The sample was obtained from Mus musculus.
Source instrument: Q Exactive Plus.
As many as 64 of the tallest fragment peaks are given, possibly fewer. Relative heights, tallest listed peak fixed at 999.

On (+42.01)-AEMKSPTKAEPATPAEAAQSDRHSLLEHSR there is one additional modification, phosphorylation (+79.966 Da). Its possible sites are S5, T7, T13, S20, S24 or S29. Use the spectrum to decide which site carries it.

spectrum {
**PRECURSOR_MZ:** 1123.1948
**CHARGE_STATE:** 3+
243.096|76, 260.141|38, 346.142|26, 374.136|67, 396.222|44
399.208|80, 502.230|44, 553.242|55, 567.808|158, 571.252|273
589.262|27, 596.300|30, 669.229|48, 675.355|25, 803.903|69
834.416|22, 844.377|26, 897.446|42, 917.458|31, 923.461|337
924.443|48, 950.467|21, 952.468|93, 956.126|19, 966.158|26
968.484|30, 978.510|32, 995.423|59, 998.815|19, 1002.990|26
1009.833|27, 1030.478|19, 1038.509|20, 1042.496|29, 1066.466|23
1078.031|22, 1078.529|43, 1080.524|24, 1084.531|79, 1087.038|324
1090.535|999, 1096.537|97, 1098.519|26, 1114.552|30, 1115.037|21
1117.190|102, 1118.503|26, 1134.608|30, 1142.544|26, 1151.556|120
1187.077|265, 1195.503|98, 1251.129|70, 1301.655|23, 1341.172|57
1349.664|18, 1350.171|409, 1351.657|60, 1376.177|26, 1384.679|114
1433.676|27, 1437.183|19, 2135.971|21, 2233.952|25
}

The signal assigned to b5 at 669.229, y24²⁺ at 1301.655 and y25²⁺ at 1350.171 is compatible with S5 and not with T7. A fit to y20²⁺ at 1087.038, y22²⁺ at 1187.077 and y25²⁺ at 1350.171 is obtained with S5 and not with T13. The ions y20²⁺ at 1087.038, y22²⁺ at 1187.077 and y25²⁺ at 1350.171 fit S5 and not S20. The location is S5: (+42.01)-AEMKS(+79.97)PTKAEPATPAEAAQSDRHSLLEHSR.

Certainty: very high, 98%
What each peak is: prec-H3PO4³⁺ 1090.535 | y25²⁺ 1350.171 | y20²⁺ 1087.038 | b5-H3PO4 571.252 | y22²⁺ 1187.077 | y9²⁺ 567.808 | y21²⁺ 1151.556 | y26-H3PO4²⁺ 1384.679 | prec-H2O³⁺ 1117.190 | b10 1195.503 | y17²⁺ 952.468 | y3 399.208 | b2 243.096 | y23²⁺ 1251.129 | y14²⁺ 803.903 | b3 374.136 | b8 995.423 | y25-H2O²⁺ 1341.172 | b5 669.229 | b4 502.230 | y20-NH3²⁺ 1078.529 | b8-H3PO4 897.446 | int(MK) 260.141 | y8 978.510 | y9 1134.608 | b9-H3PO4 968.484 | y28³⁺ 1042.496 | y26²⁺ 1433.676 | y21-H2O²⁺ 1142.544 | y18²⁺ 1002.990 | a3 346.142 | b21 2233.952 | b9 1066.466 | y24²⁺ 1301.655 | y20-H2O²⁺ 1078.031 | b21-H3PO4 2135.971 | y19²⁺ 1038.509 | y27³⁺ 998.815